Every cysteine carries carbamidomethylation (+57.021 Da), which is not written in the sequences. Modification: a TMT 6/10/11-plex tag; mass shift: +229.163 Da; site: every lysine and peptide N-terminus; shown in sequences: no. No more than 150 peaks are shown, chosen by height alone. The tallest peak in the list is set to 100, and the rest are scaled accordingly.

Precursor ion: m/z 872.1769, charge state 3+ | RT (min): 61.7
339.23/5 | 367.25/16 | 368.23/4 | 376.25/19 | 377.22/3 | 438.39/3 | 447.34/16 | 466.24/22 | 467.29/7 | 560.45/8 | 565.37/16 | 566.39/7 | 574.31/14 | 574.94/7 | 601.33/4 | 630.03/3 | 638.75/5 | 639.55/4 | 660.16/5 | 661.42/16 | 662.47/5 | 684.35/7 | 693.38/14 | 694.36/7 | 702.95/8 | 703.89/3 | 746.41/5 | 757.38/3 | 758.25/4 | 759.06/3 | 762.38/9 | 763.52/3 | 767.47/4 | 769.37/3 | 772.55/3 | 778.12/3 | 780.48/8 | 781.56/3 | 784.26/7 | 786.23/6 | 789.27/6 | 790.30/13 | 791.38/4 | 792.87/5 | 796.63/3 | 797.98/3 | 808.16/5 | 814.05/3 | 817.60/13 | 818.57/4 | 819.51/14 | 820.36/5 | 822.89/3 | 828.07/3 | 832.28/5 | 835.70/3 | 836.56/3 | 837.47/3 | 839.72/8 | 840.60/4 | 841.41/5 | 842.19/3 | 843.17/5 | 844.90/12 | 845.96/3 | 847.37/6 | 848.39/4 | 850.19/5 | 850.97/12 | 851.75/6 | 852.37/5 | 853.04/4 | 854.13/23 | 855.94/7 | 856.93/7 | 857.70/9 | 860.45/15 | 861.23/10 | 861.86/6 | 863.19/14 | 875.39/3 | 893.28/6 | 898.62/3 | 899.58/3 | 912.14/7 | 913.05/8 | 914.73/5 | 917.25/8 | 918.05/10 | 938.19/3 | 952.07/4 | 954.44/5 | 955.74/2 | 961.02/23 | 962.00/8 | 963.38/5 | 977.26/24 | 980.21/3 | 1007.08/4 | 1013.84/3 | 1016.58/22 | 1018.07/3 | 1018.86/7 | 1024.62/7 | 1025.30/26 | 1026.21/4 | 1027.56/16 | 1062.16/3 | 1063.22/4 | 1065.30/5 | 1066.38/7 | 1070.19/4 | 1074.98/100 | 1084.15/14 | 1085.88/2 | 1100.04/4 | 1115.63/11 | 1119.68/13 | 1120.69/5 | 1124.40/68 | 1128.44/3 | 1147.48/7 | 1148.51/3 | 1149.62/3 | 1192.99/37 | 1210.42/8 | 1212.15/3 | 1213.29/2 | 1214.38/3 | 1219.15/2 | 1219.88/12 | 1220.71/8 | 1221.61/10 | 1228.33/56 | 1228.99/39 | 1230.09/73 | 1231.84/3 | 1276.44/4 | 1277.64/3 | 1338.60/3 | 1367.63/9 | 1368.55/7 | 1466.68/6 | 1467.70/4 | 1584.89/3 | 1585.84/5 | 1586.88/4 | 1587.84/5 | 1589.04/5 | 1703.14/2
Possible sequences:
1. HVVQSISTQQEKETIAK isolated at M+1: fairly high, 90%
Molecular formula: C106[13C]12H200N27[15N]3O35
Theoretical neutral mass: 2612.5106 Da
Bonds covered: 12 of 16
From protein: ATP synthase peripheral stalk subunit b, mitochondrial (ATP5PB, P24539)
Observed mass: 2613.509 Da (M+1 peak)
Peaks accounted for: 339.23 [a1], 367.25 [b1], 368.23 [b1 13C], 376.25 [y1], 377.22 [y1 13C], 447.34 [y2], 466.24 [b2], 467.29 [b2 13C], 560.45 [y3], 565.37 [b3], 566.39 [b3 13C], 574.31 [y6^2 or y11^3], 661.42 [y4], 662.47 [y4 13C], 693.38 [b4], 694.36 [b4 13C], 702.95 [y8^2], 762.38 [b5-H2O], 763.52 [b5-H2O 13C], 780.48 [b5], 781.56 [b5 13C], 817.60 [y10^2], 961.02 [y13^2], 977.26 [b13^2], 1025.30 [y14^2], 1027.56 [b14^2], 1074.98 [y15^2], 1084.15 [b15^2], 1115.63 [y16-NH3^2 or y16-H2O^2], 1119.68 [b16^2], 1124.40 [y16^2], 1466.68 [b11], 1467.70 [b11 13C]

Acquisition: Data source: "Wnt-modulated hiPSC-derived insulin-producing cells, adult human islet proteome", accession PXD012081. The sample comes from Homo sapiens. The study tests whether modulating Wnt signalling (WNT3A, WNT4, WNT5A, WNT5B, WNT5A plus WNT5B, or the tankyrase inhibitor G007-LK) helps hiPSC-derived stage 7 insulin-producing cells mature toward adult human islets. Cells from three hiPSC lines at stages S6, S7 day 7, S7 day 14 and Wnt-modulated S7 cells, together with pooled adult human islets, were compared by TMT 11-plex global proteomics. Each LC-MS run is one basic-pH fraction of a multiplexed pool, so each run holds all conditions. Sample conditions: run type: fraction series; material: hiPSC-derived pancreatic endocrine cells and adult pancreatic islets (mixed in TMT pool); extract: basic pH reversed-phase peptide fraction. The proteins underwent trypsin digestion. Fragment spectra were generated by CID and measured on Orbitrap Fusion. Expect fragment mass errors of up to 0.5 m/z.